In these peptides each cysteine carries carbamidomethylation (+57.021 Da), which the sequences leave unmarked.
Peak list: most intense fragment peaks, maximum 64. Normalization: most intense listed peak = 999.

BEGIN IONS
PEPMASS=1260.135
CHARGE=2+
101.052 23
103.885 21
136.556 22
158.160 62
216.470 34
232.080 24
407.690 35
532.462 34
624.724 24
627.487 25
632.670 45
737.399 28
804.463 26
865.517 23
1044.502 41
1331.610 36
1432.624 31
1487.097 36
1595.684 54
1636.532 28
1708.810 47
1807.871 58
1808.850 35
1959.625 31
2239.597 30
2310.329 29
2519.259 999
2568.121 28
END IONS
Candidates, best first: {"APTIETVVLYTGETPSEQDQGKR": 0.60, "none of these": 0.40}
Identified fragments:
precursor+: 2519.259
y16+: 1807.871
y15+: 1708.810
y9+: 1044.502
y12+: 1331.610

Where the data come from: The sample was taken from Homo sapiens. Protein digestion was performed with trypsin. The mass spectrometer was Q Exactive. Processing: isotope clusters collapsed and converted to charge 1; other peaks left as measured.